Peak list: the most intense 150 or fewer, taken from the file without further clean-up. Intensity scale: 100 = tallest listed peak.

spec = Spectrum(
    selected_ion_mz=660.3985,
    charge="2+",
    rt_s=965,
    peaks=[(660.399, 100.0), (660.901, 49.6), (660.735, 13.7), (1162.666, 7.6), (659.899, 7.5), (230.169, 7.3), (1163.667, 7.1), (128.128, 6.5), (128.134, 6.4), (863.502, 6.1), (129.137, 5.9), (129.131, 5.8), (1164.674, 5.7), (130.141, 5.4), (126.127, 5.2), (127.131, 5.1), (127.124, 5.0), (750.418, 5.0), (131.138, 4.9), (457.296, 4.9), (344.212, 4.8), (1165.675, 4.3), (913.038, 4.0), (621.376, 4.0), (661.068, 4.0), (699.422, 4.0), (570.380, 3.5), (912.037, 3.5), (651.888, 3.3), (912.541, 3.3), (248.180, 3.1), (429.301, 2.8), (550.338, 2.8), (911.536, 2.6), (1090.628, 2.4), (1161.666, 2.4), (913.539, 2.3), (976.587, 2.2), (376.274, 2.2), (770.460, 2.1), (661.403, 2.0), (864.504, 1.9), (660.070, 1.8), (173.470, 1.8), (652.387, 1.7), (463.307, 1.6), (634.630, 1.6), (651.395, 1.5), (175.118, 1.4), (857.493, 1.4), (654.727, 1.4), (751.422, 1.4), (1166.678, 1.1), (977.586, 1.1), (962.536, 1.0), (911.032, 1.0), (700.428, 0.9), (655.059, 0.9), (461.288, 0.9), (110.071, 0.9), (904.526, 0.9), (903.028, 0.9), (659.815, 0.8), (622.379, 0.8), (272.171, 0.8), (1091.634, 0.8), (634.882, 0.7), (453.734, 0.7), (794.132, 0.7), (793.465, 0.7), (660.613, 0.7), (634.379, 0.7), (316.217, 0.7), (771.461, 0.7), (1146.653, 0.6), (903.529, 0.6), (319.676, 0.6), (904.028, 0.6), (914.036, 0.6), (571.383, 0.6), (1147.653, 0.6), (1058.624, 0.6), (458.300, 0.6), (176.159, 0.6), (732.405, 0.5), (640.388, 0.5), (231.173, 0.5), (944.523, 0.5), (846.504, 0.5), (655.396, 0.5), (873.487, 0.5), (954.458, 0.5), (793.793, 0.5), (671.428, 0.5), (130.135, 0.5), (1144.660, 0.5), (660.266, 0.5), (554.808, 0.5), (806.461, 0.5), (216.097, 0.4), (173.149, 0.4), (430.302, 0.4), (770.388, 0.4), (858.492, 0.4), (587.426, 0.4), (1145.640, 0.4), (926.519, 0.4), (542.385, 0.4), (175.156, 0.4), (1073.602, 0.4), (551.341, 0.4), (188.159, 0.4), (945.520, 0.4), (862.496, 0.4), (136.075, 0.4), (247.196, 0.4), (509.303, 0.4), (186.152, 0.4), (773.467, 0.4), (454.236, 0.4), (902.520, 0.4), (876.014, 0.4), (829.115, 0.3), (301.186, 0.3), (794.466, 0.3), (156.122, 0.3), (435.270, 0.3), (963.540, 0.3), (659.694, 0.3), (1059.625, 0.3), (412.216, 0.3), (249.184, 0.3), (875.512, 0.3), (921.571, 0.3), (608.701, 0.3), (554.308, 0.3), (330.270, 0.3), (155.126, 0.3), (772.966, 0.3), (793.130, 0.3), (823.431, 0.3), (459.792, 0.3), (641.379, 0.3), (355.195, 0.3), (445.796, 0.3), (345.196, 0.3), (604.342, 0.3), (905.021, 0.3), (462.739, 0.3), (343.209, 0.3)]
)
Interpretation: (tmt)-NIIEASSK(tmt)
ID confidence: 0.99
Modifications: a TMT 6/10/11-plex tag on the N-terminus and a TMT 6/10/11-plex tag on K8
Theoretical neutral mass: 1318.7862 Da
Cleavages seen: 7 of 7
Protein: Probable methionine--tRNA ligase, mitochondrial (CTHT_0061510, G0SFC0)
Taxon: Chaetomium thermophilum
Precursor neutral mass: 1318.782 Da
Residues the ladder does not order: none
Identified fragments: reporter = 126.13, reporter = 127.12, reporter = 127.13, reporter = 128.13, reporter = 128.13, reporter = 129.13, reporter = 129.14, reporter = 130.14, reporter = 130.14, reporter = 131.14, whole tag = 230.17, whole tag isotope = 231.17, a1 = 316.22, b1 = 344.21, y1 = 376.27, a2 = 429.30, a2 isotope = 430.30, b2 = 457.30, b2 isotope = 458.30, y2 = 463.31, a3 = 542.39, y3 = 550.34, y3 isotope = 551.34, b3 = 570.38, b3 isotope = 571.38, y4 = 621.38, y4 isotope = 622.38, parent-H2O++ = 651.40, parent-NH3++ = 651.89, parent-NH3++ isotope = 652.39, parent++ = 660.40, parent++ isotope = 660.90, parent++ 2nd isotope = 661.40, a4 = 671.43, b4 = 699.42, b4 isotope = 700.43, y5-H2O = 732.41, y5 = 750.42, y5 isotope = 751.42, b5 = 770.46, b5 isotope = 771.46, b6 = 857.49, b6 isotope = 858.49, y6 = 863.50, y6 isotope = 864.50, b7-H2O = 926.52, b7 = 944.52, b7 isotope = 945.52, y7 = 976.59, y7 isotope = 977.59

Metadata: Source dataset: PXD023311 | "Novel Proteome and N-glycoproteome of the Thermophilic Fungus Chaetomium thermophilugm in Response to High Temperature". Sample source (organism): Thermochaetoides thermophila. Experimental condition: strain: CGMCC 3.17990; material: mycelium; medium: CCM medium; time: 3 days growth; temperature: 30, 50 and 55 °C mixed in one TMT set; fraction: 7. Protease: trypsin. Acquisition details: instrument Q Exactive Plus, fragmentation HCD.